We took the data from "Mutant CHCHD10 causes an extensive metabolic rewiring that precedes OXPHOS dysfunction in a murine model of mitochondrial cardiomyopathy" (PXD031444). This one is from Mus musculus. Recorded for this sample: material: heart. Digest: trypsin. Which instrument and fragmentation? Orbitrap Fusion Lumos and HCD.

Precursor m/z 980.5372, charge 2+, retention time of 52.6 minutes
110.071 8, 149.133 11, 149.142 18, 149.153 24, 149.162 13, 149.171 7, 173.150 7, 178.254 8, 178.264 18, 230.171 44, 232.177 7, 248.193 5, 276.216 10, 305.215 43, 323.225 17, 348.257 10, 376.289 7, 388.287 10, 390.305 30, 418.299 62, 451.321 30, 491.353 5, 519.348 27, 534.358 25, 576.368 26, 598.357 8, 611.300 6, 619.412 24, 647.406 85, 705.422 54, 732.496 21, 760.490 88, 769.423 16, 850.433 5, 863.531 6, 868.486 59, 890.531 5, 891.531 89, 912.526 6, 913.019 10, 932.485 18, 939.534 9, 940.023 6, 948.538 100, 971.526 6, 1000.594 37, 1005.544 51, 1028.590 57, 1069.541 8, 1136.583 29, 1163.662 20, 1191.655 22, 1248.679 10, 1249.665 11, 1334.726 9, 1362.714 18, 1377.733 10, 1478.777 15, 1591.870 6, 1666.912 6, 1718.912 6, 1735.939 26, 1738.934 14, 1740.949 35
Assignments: y1 = 451.321, y2 = 598.357, y4 = 769.423, y5 = 932.485, y6 = 1069.541, b1 = 418.299, b2 = 519.348, b3 = 576.368, b4 = 647.406, b5 = 760.490, b6 = 891.531, b7 = 1028.590, b8 = 1191.655, b9 = 1248.679, b10 = 1362.714, y2-CH4SO = 534.358, y4-CH4SO = 705.422, y5-CH4SO = 868.486, y6-CH4SO = 1005.544, y7-CH4SO = 1136.583, y8-CH4SO = 1249.665, y10-CH4SO = 1377.733, y11-CH4SO = 1478.777, a1 = 390.305, a2 = 491.353, a4 = 619.412, a5 = 732.496, a6 = 863.531, a7 = 1000.594, a8 = 1163.662, a10 = 1334.726, p-CH4SO 2+ = 948.538, p-H2O 2+ = 971.526, imm. H = 110.071, whole tag = 305.215
Putative peptide: [TMTpro]-LTGAIMHYGNM[Oxidation]K[TMTpro] [very high]
Mods: a TMTpro tag on the N-terminus, oxidation on M11 and a TMTpro tag on K12
Chemical formula: C74[13C]14H144N18[15N]4O23S2
Mass error: +1.6 ppm
Cleavages seen: 11 of 11
Protein's organism: Mus musculus
Measured neutral mass: 1959.060 Da
Order not fixed by the main ion series: none